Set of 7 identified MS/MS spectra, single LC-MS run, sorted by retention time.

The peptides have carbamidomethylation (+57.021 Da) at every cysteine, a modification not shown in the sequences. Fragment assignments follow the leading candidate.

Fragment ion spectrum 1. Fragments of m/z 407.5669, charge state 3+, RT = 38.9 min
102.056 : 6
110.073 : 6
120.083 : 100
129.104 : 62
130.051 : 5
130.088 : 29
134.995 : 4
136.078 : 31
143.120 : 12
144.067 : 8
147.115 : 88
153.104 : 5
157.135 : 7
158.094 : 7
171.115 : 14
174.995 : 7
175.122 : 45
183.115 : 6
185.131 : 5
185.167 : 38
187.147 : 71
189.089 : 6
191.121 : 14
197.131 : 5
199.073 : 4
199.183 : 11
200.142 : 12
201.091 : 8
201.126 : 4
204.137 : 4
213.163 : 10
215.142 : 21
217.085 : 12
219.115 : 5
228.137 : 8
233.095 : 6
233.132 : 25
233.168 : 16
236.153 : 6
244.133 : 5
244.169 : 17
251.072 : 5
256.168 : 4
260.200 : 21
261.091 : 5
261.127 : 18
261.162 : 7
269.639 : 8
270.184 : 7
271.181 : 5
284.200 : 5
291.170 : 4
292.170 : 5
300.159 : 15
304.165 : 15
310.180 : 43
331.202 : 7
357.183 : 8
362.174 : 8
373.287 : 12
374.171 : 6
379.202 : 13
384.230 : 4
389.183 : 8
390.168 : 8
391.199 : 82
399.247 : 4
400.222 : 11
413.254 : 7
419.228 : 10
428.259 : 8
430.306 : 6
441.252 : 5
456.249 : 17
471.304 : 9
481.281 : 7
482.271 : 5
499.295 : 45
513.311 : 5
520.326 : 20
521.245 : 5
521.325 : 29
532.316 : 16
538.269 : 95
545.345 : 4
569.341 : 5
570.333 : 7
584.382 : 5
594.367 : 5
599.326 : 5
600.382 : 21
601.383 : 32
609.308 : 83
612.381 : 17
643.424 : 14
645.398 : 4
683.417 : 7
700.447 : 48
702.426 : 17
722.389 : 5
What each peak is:
mz,ion
175.122,y(1) +R
304.165,y(2) +E
391.199,y(3) +S
538.269,y(4) +F
269.639,y(4)++
609.308,y(5) +A
722.389,y(6) +L
200.142,b(2) +AK
271.181,b(3) +A
400.222,b(4) +E
499.295,b(5) +V
612.381,b(6) +L
683.417,b(7) +A
158.094,y(1)-NH3
374.171,y(3)-NH3
521.245,y(4)-NH3
261.127,y(4)-NH3++
183.115,b(2)-NH3
481.281,b(5)-H2O
482.271,b(5)-NH3
594.367,b(6)-H2O
584.382,a(6)
300.159,internal AEV
428.259,internal KAEV
102.056,imm. E
120.083,imm. F
Likeliest peptide: AKAEVLAFSER (0.98)
Monoisotopic mass: 1219.6561 Da | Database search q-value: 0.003
Probable second peptide in the scan: IGIIGASGK (2+), giving y(1) 147.115, b(2) 171.115, y(2) 204.137, b(3) 284.200, y(3) 291.170, y(5) 419.228, y(6) 532.316, y(7) 645.398, y(8) 702.426

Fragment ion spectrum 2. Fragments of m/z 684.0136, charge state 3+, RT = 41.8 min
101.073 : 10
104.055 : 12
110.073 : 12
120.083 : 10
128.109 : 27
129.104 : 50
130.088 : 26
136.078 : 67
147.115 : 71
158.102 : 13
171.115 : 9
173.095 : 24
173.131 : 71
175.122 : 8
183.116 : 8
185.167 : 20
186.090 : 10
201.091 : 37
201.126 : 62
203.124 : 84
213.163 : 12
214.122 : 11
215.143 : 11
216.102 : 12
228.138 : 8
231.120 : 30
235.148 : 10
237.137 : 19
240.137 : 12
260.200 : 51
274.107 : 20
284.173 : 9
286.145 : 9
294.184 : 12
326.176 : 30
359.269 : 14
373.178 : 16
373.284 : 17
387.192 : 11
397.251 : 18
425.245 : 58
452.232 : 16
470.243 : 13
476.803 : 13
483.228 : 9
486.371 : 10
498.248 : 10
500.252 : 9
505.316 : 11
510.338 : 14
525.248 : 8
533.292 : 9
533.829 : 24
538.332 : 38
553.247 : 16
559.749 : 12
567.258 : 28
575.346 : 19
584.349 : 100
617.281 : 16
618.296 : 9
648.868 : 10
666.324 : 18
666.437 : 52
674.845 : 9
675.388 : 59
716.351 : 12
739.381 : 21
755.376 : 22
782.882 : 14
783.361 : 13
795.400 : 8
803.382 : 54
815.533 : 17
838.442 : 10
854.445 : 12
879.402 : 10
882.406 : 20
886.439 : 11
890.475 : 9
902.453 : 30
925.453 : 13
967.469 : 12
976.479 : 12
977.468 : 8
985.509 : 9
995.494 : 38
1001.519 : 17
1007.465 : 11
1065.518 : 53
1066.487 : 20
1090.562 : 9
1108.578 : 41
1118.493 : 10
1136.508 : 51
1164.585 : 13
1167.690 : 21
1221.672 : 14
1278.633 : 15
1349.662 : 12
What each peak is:
mz,ion
147.115,y(1) +K
470.243,y(4) +GHE
617.281,y(5) +M[Oxidation]
716.351,y(6) +V
803.382,y(7) +S
902.453,y(8) +V
1065.518,y(9) +Y
1164.585,y(10) +V
1278.633,y(11) +N
1349.662,y(12) +A
782.882,y(14)++ +SQ
925.453,y(17)++ +GDL
201.126,b(2) +VT
373.178,b(4) +GD
886.439,b(9)
985.509,b(10) +V
129.104,y(1)-H2O
130.088,y(1)-NH3
452.232,y(4)-H2O
739.381,y(7)-CH4SO
1001.519,y(9)-CH4SO
967.469,y(18)-NH3++
183.116,b(2)-H2O
240.137,b(3)-H2O
173.131,a(2)
274.107,internal TGD
286.145,internal GDL
387.192,internal TGDL
101.073,imm. Q
104.055,imm. M
110.073,imm. H
136.078,imm. Y
Likeliest peptide: VTGDLSQANVYVSVM[Oxidation]GHEK (0.99)
Monoisotopic mass: 2048.9837 Da | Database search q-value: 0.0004 | Species: Brochothrix thermosphacta
Probable second peptide in the scan: AETGGHTEVLLLK (2+), giving b(2) 201.091, y(2) 260.200, y(3) 373.284, y(4) 486.371, b(6) 553.247, y(7) 815.533, b(9) 882.406, b(10) 995.494, b(11) 1108.578, y(11) 1167.690, b(12) 1221.672

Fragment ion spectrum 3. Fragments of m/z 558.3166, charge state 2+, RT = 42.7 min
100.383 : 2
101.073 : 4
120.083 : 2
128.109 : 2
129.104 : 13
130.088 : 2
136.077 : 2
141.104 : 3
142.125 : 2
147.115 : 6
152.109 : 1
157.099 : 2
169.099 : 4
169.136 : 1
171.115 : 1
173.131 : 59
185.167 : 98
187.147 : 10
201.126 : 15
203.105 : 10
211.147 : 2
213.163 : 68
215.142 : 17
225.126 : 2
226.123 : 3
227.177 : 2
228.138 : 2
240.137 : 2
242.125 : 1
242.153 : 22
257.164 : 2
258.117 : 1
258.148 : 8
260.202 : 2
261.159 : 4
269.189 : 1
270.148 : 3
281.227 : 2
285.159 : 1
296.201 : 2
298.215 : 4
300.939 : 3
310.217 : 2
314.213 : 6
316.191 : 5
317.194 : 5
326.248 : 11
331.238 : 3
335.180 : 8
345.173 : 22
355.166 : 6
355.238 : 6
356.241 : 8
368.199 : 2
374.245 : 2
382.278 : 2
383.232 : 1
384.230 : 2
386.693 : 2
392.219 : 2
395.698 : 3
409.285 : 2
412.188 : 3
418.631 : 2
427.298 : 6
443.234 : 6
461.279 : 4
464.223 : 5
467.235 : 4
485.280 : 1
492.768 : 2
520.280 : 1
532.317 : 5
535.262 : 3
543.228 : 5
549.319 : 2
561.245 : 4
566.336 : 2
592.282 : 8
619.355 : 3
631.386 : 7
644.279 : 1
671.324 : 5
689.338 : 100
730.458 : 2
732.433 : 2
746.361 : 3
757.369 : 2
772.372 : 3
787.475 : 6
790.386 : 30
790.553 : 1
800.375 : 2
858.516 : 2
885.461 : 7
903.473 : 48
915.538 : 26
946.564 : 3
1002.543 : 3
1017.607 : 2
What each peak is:
mz,ion
147.115,y(1) +K
335.180,y(3) +GM
464.223,y(4) +E
535.262,y(5) +A
592.282,y(6) +G
689.338,y(7) +P
345.173,y(7)++
790.386,y(8) +T
395.698,y(8)++
903.473,y(9) +L
1002.543,y(10) +V
213.163,b(2) +LV
326.248,b(3) +L
427.298,b(4) +T
129.104,y(1)-H2O
130.088,y(1)-NH3
671.324,y(7)-H2O
772.372,y(8)-H2O
386.693,y(8)-H2O++
885.461,y(9)-H2O
443.234,y(9)-H2O++
492.768,y(10)-H2O++
409.285,b(4)-H2O
185.167,a(2)
187.147,internal LT-CO
215.142,internal LT
226.123,internal PGA
296.201,internal VLT-H2O
314.213,internal VLT
355.166,internal PGAE
412.188,internal PGAEG
543.228,internal PGAEGM
Likeliest peptide: LVLTPGAEGMK (0.99)
Monoisotopic mass: 1114.6056 Da | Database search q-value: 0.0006 | Species: Brochothrix thermosphacta

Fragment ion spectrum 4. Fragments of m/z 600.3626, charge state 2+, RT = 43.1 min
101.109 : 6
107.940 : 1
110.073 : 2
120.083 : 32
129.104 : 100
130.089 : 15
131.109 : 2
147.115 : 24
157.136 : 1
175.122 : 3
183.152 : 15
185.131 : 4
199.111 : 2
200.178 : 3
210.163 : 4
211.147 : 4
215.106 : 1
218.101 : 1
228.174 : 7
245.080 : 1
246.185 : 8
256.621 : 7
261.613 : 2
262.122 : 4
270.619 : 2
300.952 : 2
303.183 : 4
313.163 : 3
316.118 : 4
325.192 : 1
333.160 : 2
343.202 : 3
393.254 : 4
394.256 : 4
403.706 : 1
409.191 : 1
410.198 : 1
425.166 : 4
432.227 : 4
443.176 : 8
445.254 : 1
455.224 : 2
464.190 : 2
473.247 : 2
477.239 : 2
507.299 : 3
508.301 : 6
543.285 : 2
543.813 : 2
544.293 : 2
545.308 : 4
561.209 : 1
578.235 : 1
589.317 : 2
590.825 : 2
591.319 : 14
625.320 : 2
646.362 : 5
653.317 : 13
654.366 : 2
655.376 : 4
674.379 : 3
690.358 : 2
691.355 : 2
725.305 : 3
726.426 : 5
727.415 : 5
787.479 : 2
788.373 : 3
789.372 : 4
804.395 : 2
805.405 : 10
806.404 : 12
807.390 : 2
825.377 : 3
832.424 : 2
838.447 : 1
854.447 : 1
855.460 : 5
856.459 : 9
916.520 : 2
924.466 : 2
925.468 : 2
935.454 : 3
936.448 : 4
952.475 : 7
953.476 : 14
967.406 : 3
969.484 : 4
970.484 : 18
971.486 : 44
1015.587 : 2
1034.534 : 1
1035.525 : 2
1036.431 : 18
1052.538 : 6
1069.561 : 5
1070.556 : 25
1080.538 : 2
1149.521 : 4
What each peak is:
mz,ion
175.122,y(1) +R
787.479,y(6)
916.520,y(7) +E
1015.587,y(8) +V
508.301,y(8)++
543.813,y(9)++ +A
185.131,b(2) +LA
655.376,b(6)
157.136,a(2)
101.109,imm. K
Likeliest peptide: LAVEIEELKR (0.90)
Monoisotopic mass: 1198.6921 Da | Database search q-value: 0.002
Probable second peptide in the scan: KVDEAFNFVK (2+), giving y(1) 147.115, b(2) 228.174, y(2) 246.185, b(3) 343.202, y(3) 393.254, y(4) 507.299, b(5) 543.285, y(5) 654.366, b(6) 690.358, b(7) 804.395, y(7) 854.447, y(8) 969.484

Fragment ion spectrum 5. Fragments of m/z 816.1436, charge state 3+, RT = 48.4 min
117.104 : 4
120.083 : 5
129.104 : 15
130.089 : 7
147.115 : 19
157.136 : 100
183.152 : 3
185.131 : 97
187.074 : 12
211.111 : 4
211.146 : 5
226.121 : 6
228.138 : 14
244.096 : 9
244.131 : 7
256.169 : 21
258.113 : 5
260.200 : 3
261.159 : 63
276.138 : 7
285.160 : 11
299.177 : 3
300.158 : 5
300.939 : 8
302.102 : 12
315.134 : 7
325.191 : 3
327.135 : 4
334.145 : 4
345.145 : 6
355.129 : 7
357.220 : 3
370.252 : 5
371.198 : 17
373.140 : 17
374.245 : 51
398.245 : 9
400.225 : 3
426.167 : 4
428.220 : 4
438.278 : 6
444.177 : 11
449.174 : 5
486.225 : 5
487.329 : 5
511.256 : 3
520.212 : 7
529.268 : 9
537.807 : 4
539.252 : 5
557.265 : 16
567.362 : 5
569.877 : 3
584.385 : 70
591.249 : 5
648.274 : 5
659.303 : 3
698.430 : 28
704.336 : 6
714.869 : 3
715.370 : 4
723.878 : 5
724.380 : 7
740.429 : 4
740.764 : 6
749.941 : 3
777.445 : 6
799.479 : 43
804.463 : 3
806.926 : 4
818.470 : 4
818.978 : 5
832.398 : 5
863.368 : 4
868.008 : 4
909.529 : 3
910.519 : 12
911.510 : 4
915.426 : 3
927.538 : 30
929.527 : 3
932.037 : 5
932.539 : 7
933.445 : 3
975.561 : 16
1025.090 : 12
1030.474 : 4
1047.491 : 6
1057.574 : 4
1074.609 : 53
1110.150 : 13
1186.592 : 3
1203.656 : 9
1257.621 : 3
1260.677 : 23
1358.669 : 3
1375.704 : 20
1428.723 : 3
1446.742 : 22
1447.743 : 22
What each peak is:
mz,ion
147.115,y(1) +K
260.200,y(2) +I
569.877,y(10)++
749.941,y(14)++
818.470,y(15)++ +H
868.008,y(16)++ +V
932.037,y(18)++ +GA
975.561,y(19)++ +S
1025.090,y(20)++ +V
1110.150,y(22)++ +GL
740.429,y(22)+++
228.138,b(2) +VQ
285.160,b(3) +G
398.245,b(4) +L
129.104,y(1)-H2O
130.089,y(1)-NH3
211.111,b(2)-NH3
370.252,a(4)
740.764,y(22)+++ 13C
818.978,y(15)++ 13C
932.539,y(18)++ 13C
Likeliest peptide: VQGLVSGAVHSTGDTVRPALQIIK (0.90)
Monoisotopic mass: 2445.3704 Da | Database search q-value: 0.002 | Species: Brochothrix thermosphacta
Probable second peptide in the scan: AIADGEFQTNPILNK (2+), giving b(2) 185.131, b(3) 256.169, y(2) 261.159, b(4) 371.198, y(3) 374.245, b(5) 428.220, y(4) 487.329, b(6) 557.265, y(5) 584.385, y(6) 698.430, b(7) 704.336, y(7) 799.479, b(8) 832.398, y(8) 927.538, b(9) 933.445, b(10) 1047.491, y(9) 1074.609, y(10) 1203.656, b(12) 1257.621, y(11) 1260.677, y(12) 1375.704, y(13) 1446.742

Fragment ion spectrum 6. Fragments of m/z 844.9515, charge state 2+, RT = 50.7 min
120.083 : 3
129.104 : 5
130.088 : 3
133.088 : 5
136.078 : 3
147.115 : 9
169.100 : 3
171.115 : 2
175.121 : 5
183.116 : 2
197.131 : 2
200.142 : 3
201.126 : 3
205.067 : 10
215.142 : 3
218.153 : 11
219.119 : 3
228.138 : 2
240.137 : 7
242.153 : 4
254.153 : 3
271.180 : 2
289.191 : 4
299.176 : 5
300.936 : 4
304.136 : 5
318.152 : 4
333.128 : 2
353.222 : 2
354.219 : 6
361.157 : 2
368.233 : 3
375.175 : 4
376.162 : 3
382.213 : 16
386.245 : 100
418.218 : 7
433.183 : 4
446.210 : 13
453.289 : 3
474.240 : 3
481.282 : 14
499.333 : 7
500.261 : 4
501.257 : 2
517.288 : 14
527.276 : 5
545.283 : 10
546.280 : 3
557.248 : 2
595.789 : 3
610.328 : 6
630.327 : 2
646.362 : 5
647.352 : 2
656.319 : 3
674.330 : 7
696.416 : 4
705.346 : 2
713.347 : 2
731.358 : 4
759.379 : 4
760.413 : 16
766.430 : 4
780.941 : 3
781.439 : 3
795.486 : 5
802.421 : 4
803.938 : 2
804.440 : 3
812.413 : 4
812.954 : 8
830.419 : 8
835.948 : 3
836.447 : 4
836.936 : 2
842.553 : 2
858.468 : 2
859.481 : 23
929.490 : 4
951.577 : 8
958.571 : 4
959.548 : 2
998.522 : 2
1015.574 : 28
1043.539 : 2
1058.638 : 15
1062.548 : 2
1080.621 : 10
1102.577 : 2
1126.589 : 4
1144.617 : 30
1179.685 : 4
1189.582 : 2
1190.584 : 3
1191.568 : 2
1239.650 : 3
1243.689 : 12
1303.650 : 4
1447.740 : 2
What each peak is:
mz,ion
147.115,y(1) +K
218.153,y(2) +A
289.191,y(3) +A
386.245,y(4) +P
499.333,y(5) +I
646.362,y(6) +M[Oxidation]
760.413,y(7) +N
859.481,y(8) +V
1015.574,y(10) +GV
1144.617,y(11) +E
1243.689,y(12) +V
1447.740,y(14) +GM[Oxidation]
242.153,b(3) +AGL
299.176,b(4) +G
446.210,b(5) +M[Oxidation]
545.283,b(6) +V
674.330,b(7) +E
830.419,b(9) +GV
929.490,b(10) +V
1043.539,b(11) +N
1303.650,b(13) +M[Oxidation]I
129.104,y(1)-H2O
130.088,y(1)-NH3
200.142,y(2)-H2O
201.126,y(2)-NH3
271.180,y(3)-H2O
368.233,y(4)-H2O
696.416,y(7)-CH4SO
795.486,y(8)-CH4SO
951.577,y(10)-CH4SO
1080.621,y(11)-CH4SO
1179.685,y(12)-CH4SO
382.213,b(5)-CH4SO
481.282,b(6)-CH4SO
527.276,b(6)-H2O
610.328,b(7)-CH4SO
656.319,b(7)-H2O
812.413,b(9)-H2O
1239.650,b(13)-CH4SO
418.218,a(5)
517.288,a(6)
802.421,a(9)
812.954,prec-CH4SO++
835.948,prec-H2O++
169.100,internal PA
171.115,internal GL
205.067,internal GM[Oxidation]
228.138,internal GLG
240.137,internal PAA
304.136,internal GM[Oxidation]V
318.152,internal LGM[Oxidation]
353.222,internal IPAA
361.157,internal VNM[Oxidation]
375.175,internal NM[Oxidation]I
433.183,internal GM[Oxidation]VE
836.447,prec-H2O++ 13C
Likeliest peptide: AGLGM[Oxidation]VEGVVNM[Oxidation]IPAAK (0.99)
Monoisotopic mass: 1687.8637 Da | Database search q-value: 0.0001 | Species: Brochothrix thermosphacta

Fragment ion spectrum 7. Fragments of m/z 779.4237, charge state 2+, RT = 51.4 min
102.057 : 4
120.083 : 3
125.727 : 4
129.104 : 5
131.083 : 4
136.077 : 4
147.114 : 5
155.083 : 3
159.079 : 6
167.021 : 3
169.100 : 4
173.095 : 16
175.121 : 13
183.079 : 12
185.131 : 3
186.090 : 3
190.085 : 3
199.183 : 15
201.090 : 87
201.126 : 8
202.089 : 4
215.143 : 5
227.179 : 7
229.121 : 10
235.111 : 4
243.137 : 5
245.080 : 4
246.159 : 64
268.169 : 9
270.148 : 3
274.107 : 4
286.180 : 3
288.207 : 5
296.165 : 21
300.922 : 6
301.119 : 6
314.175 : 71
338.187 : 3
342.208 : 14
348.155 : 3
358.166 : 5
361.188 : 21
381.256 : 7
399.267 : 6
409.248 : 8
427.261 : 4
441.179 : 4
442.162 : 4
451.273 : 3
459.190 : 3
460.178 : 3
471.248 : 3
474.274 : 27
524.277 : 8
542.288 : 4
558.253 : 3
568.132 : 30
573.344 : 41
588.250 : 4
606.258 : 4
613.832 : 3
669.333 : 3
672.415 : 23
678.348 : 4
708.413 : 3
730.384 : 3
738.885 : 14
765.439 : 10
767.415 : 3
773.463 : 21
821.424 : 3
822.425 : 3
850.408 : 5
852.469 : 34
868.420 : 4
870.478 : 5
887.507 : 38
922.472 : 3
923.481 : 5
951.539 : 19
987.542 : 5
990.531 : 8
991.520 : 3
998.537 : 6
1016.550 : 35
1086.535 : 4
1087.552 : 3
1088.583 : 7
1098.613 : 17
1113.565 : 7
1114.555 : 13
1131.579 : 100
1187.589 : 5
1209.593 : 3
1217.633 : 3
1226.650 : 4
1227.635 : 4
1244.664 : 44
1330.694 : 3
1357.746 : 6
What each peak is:
mz,ion
175.121,y(1) +R
246.159,y(2) +A
361.188,y(3) +D
474.274,y(4) +L
573.344,y(5) +V
672.415,y(6) +V
773.463,y(7) +T
887.507,y(8) +N
1016.550,y(9) +E
1131.579,y(10) +D
1244.664,y(11) +L
1357.746,y(12) +L
201.090,b(2) +EA
314.175,b(3) +L
427.261,b(4) +L
542.288,b(5) +D
870.478,y(8)-NH3
998.537,y(9)-H2O
1113.565,y(10)-H2O
1114.555,y(10)-NH3
1226.650,y(11)-H2O
1227.635,y(11)-NH3
613.832,y(11)-H2O++
183.079,b(2)-H2O
296.165,b(3)-H2O
409.248,b(4)-H2O
524.277,b(5)-H2O
868.420,b(8)-H2O
102.057,a(1)
173.095,a(2)
286.180,a(3)
399.267,a(4)
185.131,internal AL
199.183,internal LL-CO
201.126,internal TV
227.179,internal LL
229.121,internal LD
245.080,internal DE
342.208,internal LLD
358.166,internal LDE
Likeliest peptide: EALLDENTVVLDAR (0.99)
Monoisotopic mass: 1556.8046 Da | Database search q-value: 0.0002 | Species: Brochothrix thermosphacta
Probable second peptide in the scan: SADGQFVSGGSILYR (2+), giving b(2) 159.079, b(3) 274.107, y(2) 338.187, y(3) 451.273, b(5) 459.190, b(6) 606.258, y(6) 708.413, y(7) 765.439, y(8) 852.469, y(9) 951.539, y(10) 1098.613

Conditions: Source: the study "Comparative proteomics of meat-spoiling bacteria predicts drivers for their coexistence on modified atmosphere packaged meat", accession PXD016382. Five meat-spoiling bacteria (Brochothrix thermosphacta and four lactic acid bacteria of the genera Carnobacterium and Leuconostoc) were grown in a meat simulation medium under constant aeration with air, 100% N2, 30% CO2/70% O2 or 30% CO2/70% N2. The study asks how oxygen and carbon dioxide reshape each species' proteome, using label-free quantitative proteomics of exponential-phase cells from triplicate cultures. Recorded for this sample: material: bacterial cells; medium: meat simulation medium; time: exponential growth phase. Proteins were proteolysed with trypsin. The instrument in this experiment was Q Exactive HF-X; ions were fragmented by HCD.